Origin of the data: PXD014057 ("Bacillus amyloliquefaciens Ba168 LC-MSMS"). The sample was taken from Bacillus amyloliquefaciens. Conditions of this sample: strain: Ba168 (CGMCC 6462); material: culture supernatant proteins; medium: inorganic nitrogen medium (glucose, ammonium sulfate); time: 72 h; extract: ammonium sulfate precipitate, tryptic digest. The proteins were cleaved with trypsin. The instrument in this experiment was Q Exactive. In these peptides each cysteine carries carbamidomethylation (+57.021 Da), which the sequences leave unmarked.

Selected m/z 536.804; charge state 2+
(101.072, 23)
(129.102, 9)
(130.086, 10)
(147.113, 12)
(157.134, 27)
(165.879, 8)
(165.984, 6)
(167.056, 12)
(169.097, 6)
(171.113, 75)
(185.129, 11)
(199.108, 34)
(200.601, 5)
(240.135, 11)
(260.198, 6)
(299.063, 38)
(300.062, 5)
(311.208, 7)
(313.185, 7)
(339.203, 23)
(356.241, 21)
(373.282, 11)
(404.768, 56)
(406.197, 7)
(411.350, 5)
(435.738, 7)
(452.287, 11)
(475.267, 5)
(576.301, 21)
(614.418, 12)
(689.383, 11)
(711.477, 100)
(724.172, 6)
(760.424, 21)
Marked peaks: y1 +K at 147.113 | y4 +GSD at 406.197 | y6 +GL at 576.301 | y7 +L at 689.383 | y8 +A at 760.424 | b2 +AL at 185.129 | b3 +Q at 313.185 | y1-18 at 129.102 | y1-17 at 130.086 | y9-18(2+) at 435.738 | a2 at 157.134 | Imm-Q at 101.072
Candidate: ALQALGLGSDK (99%)
Formula: C46H81N13O16
Monoisotopic mass: 1071.5924 Da
Intensity explained: 26%
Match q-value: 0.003
Species: Bacillus amyloliquefaciens
Neutral mass: 1071.593 Da